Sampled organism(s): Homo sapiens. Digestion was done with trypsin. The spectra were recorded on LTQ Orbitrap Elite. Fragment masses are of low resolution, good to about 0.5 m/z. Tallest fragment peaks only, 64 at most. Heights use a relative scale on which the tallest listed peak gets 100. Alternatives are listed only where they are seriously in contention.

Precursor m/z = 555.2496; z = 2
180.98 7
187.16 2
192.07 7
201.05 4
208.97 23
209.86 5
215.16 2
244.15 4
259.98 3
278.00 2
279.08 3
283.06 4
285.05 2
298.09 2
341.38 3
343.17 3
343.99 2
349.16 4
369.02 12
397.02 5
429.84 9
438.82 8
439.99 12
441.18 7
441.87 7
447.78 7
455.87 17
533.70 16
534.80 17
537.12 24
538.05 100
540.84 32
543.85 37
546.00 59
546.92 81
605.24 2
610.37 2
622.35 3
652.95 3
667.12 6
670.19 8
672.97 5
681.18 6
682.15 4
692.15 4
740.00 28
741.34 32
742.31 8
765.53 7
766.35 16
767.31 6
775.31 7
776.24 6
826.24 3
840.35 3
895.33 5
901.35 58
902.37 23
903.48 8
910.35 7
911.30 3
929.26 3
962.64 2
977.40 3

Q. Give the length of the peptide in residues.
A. Number of residues: 9.

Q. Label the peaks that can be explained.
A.
397.02: y3
670.19: y5
741.34: y6
901.35: y7
208.97: b2
369.02: b3
439.99: b4
929.26: b8
278.00: y2-H2O
546.00: precursor-H2O(2+)
742.31: y6 isotope
902.37: y7 isotope

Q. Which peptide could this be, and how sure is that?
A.
- AHC(cam)AIC(cam)TDR(+6) [0.99]

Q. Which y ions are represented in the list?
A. y3, y5, y6 and y7.

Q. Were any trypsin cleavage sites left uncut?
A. Zero missed sites.